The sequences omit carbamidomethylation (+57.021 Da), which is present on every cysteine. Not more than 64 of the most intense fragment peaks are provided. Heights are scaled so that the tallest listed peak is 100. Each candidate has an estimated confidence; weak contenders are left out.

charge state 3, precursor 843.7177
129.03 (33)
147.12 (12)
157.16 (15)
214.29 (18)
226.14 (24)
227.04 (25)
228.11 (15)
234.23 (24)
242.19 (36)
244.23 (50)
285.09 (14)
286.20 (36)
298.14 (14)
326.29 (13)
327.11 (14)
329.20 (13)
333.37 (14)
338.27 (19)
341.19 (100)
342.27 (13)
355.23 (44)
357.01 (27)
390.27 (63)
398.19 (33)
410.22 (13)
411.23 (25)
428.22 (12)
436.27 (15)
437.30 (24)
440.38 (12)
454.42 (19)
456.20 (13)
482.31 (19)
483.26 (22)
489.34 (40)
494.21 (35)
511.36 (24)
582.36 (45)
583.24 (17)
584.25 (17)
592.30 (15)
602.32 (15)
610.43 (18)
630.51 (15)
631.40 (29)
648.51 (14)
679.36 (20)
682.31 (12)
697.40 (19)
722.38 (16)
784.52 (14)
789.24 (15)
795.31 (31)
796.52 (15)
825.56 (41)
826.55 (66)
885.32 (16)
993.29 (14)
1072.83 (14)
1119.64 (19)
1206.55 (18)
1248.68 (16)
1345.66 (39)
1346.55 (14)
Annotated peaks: no assignments
Leading candidate: unidentified

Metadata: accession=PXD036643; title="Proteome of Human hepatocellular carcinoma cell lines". Derived from Homo sapiens. Cells lysed in T-PER with sonication, FASP trypsin digestion, high-pH reversed-phase tip fractionation into six fractions; nanoLC C18 80-min gradient on Orbitrap Fusion Lumos, DDA with HCD and ion-trap MS2. Sample details: run type: fraction series; strain: HCCLM3; material: cultured cells; health: hepatocellular carcinoma; medium: DMEM with 10% fetal bovine serum; extract: whole-cell lysate tryptic peptides, high-pH reversed-phase fractionated; fraction: 4. Protein cleavage by trypsin. The method of fragmentation was HCD. MS2 resolution: low (0.5 m/z tolerance).